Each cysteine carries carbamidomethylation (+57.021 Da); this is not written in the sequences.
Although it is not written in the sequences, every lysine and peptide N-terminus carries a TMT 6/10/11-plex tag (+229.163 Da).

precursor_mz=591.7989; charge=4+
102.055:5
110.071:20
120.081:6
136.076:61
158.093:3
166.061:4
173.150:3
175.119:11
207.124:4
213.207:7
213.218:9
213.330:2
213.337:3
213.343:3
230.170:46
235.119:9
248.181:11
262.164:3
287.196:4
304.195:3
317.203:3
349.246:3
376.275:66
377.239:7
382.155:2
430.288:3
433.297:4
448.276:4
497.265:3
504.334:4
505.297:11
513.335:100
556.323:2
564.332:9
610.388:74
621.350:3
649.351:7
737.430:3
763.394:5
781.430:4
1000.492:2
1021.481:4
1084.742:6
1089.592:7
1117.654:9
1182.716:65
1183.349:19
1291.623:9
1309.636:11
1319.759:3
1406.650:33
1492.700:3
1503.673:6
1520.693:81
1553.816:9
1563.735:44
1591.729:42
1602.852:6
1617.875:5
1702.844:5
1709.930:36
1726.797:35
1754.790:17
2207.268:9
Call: FAGSGNEENRN(deam)NAYPHK (confidence 60%); or FAGSGNEENRNN(deam)AYPHK (confidence 25%); or FAGSGNEEN(deam)RNNAYPHK (confidence 10%)
Taxon: Homo sapiens
Annotated peaks under the best match: 102.055 -> immonium E, 110.071 -> immonium H, 120.081 -> immonium F, 136.076 -> immonium Y, 207.124 -> internal PH-CO, 230.170 -> cleaved tag, 235.119 -> internal PH, 349.246 -> a1, 376.275 -> y1, 377.239 -> b1, 448.276 -> b2, 505.297 -> b3, 513.335 -> y2, 610.388 -> y3, 649.351 -> b5, 763.394 -> b6, 1021.481 -> b8, 1291.623 -> b10, 1406.650 -> b11, 1492.700 -> a12, 1503.673 -> b12-NH3, 1520.693 -> b12, 1563.735 -> a13, 1591.729 -> b13, 1726.797 -> a14, 1754.790 -> b14

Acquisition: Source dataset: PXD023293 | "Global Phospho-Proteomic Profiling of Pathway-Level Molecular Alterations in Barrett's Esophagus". The biological source of the sample is Homo sapiens. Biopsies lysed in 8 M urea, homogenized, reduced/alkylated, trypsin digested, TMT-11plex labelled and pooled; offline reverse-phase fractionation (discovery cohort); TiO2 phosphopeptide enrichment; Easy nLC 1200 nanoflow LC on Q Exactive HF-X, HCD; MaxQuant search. Experimental condition: material: esophageal biopsy; multiplexed: Barrett's esophagus, paired adjacent normal and non-Barrett's control biopsies. Protease: trypsin. Spectra from Q Exactive HF-X. Peaks come from MaxQuant's processed lists, in which most multiply charged fragments are given as 1+.